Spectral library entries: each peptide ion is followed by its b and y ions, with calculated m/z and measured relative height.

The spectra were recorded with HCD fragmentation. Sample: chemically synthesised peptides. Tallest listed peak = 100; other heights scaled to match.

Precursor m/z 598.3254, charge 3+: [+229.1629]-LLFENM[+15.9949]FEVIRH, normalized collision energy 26
156.077 100 y_1
312.178 33 y_2
343.254 7 b_1
400.724 16 y_6^2
425.262 39 y_3
456.338 33 b_2
474.242 21 y_7^2
524.330 53 y_4
531.263 24 y_8^2
603.407 37 b_3
653.373 90 y_5
732.449 43 b_4
800.441 72 y_6
819.450 46 b_11^2
846.492 51 b_5
993.528 24 b_6

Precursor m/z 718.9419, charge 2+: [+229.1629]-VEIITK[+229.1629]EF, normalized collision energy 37
166.086 3 y_1
329.239 53 b_1
458.281 100 b_2
571.365 71 b_3
571.881 20 b_6^2
636.402 26 b_7^2
652.387 29 y_3
684.449 52 b_4
753.434 61 y_4
785.497 31 b_5
866.518 49 y_5
979.603 28 y_6
1108.645 50 y_7

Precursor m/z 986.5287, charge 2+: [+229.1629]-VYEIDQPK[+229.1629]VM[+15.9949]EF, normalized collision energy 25
329.239 47 b_1
492.302 20 b_2
621.345 33 b_3
716.416 20 b_8^2
734.429 20 b_4
765.950 40 b_9^2
839.468 20 b_10^2
849.456 100 b_5
903.989 33 b_11^2
977.514 93 b_6
995.543 33 y_6
1123.602 40 y_7
1238.629 13 y_8
1351.713 7 y_9

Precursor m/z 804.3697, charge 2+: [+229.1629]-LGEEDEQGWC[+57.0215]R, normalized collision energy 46
175.119 96 y_1
335.150 29 y_2
343.254 62 b_1
400.276 35 b_2
521.229 10 y_3
529.318 56 b_3
578.250 19 y_4
658.361 32 b_4
706.309 25 y_5
773.388 100 b_5
835.352 37 y_6
902.430 26 b_6
950.378 8 y_7
1030.489 10 b_7
1079.421 4 y_8
1087.510 6 b_8
1265.485 5 y_10

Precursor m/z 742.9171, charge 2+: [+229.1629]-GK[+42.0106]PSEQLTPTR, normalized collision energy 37
175.119 70 y_1
287.192 30 b_1
373.219 36 y_3
385.716 5 b_5^2
449.745 5 b_6^2
457.297 100 b_2
474.267 21 y_4
554.350 4 b_3
556.811 5 b_8^2
587.351 7 y_5
641.382 13 b_4
715.410 21 y_6
770.425 32 b_5
844.452 4 y_7
898.483 44 b_6
931.484 9 y_8
1011.567 20 b_7
1028.537 68 y_9
1112.615 15 b_8
1198.643 7 y_10

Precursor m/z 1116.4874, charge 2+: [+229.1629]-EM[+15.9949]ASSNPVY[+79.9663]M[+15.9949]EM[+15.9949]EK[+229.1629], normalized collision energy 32
359.213 70 b_1
376.276 89 y_1
505.318 29 y_2
506.248 27 b_2
577.285 33 b_3
652.354 26 y_3
664.317 23 b_4
751.349 27 b_5
781.396 11 y_4
865.392 100 b_6
928.432 10 y_5
962.445 7 b_7
1061.513 32 b_8
1171.461 11 y_6
1367.583 34 y_8
1568.657 9 y_10
1655.690 8 y_11

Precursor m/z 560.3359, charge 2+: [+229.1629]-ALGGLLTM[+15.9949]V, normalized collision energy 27
265.122 59 y_2
366.169 42 y_3
479.253 6 y_4
528.334 57 b_4
641.418 52 b_5
754.502 100 b_6
855.550 55 b_7
1002.586 5 b_8

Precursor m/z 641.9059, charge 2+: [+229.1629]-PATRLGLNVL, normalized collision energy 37
132.102 5 y_1
231.170 21 y_2
384.750 3 b_5^2
398.260 12 b_2
413.261 7 b_6^2
469.803 9 b_7^2
499.308 5 b_3
526.824 100 b_8^2
576.359 54 b_9^2
628.403 5 y_6
768.493 4 b_5
784.504 5 y_7
825.514 5 b_6
885.552 8 y_8
938.598 6 b_7
956.589 12 y_9
1052.641 14 b_8

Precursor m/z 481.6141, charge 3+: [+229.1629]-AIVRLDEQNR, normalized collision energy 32
175.119 26 y_1
289.162 5 y_2
301.207 8 b_1
335.234 32 b_4^2
387.691 2 y_6^2
391.776 3 b_5^2
414.291 39 b_2
417.220 20 y_3
449.290 100 b_6^2
465.741 1 y_7^2
513.360 17 b_3
513.811 29 b_7^2
515.275 3 y_8^2
546.263 59 y_4
571.817 9 y_9^2
577.840 28 b_8^2
634.862 42 b_9^2
661.290 30 y_5
774.374 23 y_6

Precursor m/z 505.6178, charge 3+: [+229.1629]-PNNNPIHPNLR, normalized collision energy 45
175.119 50 y_1
288.203 10 y_2
318.682 5 y_5^2
402.246 9 y_3
441.266 8 b_2
499.299 100 y_4
555.309 56 b_3
636.358 39 y_5
669.352 92 b_4
749.442 7 y_6
766.405 7 b_5
846.494 9 y_7
879.489 3 b_6

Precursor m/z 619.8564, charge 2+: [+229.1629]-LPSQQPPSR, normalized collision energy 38
175.119 16 y_1
343.254 100 b_1
359.204 3 y_3
440.307 1 b_2
448.733 4 y_8^2
456.257 26 y_4
527.339 4 b_3
584.315 4 y_5
655.398 9 b_4
712.374 1 y_6
783.456 16 b_5
799.406 4 y_7
896.458 70 y_8
1064.594 3 b_8

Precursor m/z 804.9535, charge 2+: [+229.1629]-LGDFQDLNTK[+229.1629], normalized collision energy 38
343.254 33 b_1
376.276 44 y_1
400.276 12 b_2
477.323 27 y_2
515.303 100 b_3
591.366 23 y_3
662.371 14 b_4
704.450 44 y_4
790.430 15 b_5
819.477 15 y_5
905.457 65 b_6
947.536 6 y_6
1018.541 14 b_7
1094.604 21 y_7
1132.584 12 b_8
1209.631 3 y_8
1233.631 4 b_9
1266.653 11 y_9

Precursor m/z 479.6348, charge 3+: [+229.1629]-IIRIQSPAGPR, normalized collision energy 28
175.119 18 y_1
249.145 15 y_5^2
272.172 3 y_2
292.661 4 y_6^2
306.723 18 b_3^2
329.193 6 y_3
343.254 7 b_1
400.230 8 y_4
427.295 9 b_5^2
456.338 7 b_2
470.811 24 b_6^2
497.283 48 y_5
547.825 19 y_10^2
554.856 34 b_8^2
583.366 100 b_9^2
584.315 18 y_6
631.893 19 b_10^2
712.374 11 y_7
825.458 6 y_8

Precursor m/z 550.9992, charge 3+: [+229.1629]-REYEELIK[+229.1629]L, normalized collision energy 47
132.102 5 y_1
193.639 19 b_1^2
258.161 21 b_2^2
339.692 9 b_3^2
404.214 41 b_4^2
468.735 92 b_5^2
487.310 2 y_6^2
489.360 100 y_2
515.314 6 b_2
525.277 19 b_6^2
581.819 4 b_7^2
602.444 33 y_3
633.363 16 y_8^2
678.377 5 b_3
715.528 9 y_4
807.420 21 b_4
844.570 3 y_5
936.462 49 b_5
1049.547 13 b_6
1162.631 4 b_7